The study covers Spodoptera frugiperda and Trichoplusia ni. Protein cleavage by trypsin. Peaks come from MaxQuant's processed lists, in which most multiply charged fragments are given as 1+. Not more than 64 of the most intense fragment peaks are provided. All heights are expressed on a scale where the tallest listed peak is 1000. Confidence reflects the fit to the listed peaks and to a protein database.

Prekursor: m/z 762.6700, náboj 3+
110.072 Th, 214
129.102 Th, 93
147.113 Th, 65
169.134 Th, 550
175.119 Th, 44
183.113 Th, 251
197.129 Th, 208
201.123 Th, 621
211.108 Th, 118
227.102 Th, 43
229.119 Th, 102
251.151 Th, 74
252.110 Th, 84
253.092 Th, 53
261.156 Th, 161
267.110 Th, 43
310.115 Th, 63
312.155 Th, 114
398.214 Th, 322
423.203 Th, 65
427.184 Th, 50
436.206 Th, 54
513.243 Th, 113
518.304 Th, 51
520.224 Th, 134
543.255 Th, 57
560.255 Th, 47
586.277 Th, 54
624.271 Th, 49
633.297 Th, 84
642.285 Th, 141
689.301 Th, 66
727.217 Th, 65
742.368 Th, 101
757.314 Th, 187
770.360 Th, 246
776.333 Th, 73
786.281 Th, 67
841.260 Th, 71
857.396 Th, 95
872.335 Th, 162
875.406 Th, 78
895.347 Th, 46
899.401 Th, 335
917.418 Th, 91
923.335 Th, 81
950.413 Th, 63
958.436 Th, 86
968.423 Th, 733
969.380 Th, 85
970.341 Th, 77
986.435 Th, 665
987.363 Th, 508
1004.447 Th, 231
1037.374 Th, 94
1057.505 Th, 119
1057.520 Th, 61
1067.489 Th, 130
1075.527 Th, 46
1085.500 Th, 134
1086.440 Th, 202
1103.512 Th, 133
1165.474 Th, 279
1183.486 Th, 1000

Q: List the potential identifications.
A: EVGN[+0.9840]HLHESVPVDDDEDHNK (95%)

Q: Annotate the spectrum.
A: 147.11 = y1, 261.16 = y2, 398.21 = y3, 513.24 = y4, 642.29 = y5, 757.31 = y6, 872.34 = y7, 987.36 = y8, 1086.44 = y9, 1183.49 = y10, 229.12 = b2, 917.42 = b8, 1004.45 = b9, 1103.51 = b10, 129.10 = y1-H2O, 624.27 = y5-H2O, 970.34 = y8-NH3, 1165.47 = y10-H2O, 211.11 = b2-H2O, 633.30 = b6-H2O, 770.36 = b7-H2O, 899.40 = b8-H2O, 986.44 = b9-H2O, 1085.50 = b10-H2O, 543.26 = b10-H2O++, 201.12 = a2, 169.13 = int VP-CO, 197.13 = int VP, 251.15 = int HL, 252.11 = int HN, 253.09 = int N[+0.9840]H, 267.11 = int HE, 310.12 = int GN[+0.9840]H, 312.16 = int PVD, 427.18 = int PVDD, 110.07 = imm H

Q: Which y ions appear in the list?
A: y1, y2, y3, y4, y5, y6, y7, y8, y9 and y10.

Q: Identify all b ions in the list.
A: b2, b8, b9 and b10.

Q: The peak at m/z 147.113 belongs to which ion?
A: mz=147.113; ion=y1; description=the last residue (K), charge 1+

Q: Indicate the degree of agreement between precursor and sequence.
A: theoretical_mz=762.6684; error=+2.2 ppm.